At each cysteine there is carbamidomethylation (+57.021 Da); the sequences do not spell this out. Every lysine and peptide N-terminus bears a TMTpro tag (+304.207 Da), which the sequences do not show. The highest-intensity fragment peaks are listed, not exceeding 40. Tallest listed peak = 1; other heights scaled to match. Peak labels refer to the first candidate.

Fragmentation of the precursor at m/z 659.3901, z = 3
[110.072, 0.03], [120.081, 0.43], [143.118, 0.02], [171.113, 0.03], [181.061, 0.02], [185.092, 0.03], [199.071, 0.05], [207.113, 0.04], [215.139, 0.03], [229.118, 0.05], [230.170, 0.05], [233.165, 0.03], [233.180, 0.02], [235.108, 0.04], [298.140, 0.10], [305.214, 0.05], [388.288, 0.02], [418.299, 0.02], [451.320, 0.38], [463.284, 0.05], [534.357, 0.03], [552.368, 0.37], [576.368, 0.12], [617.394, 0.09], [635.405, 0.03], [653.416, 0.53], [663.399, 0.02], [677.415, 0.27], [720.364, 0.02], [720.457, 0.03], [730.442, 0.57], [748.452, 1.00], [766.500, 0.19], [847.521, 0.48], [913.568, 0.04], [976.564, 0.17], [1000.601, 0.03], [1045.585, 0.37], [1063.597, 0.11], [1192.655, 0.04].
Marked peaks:
m/z 120.081: immonium F
m/z 143.118: int AV-CO
m/z 171.113: int AV
m/z 207.113: int SF-CO
m/z 215.139: int TL
m/z 229.118: int VE
m/z 235.108: int SF
m/z 305.214: whole tag
m/z 451.320: y1
m/z 463.284: b2
m/z 534.357: y2-H2O
m/z 552.368: y2
m/z 576.368: b3
m/z 635.405: y3-H2O
m/z 653.416: y3
m/z 677.415: b4
m/z 720.457: a5
m/z 730.442: b5-H2O
m/z 748.452: b5
m/z 766.500: y4
m/z 847.521: b6
m/z 913.568: y5
m/z 976.564: b7
m/z 1000.601: y6
m/z 1045.585: b8-H2O
m/z 1063.597: b8
m/z 1192.655: b9-H2O
What it could be: {"GTLTAVESFLTTK": "high, 99%"}
Mods: only the fixed ones
Molecular formula: C77[13C]14H152N16[15N]4O27
Mass error: -0.1 ppm
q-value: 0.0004
Protein's organism: Python bivittatus
Order taken from the database: G1-T2

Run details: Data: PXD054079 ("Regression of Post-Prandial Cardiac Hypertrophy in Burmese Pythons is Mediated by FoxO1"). Source organism: Python bivittatus. Recorded for this sample: material: heart ventricle tissue; mixed: pooled feeding timepoints (TMT multiplex). Protease: trypsin. The data come from Q Exactive HF-X. Multiply charged fragments may be listed at their singly charged m/z, since the data were charge-deconvoluted.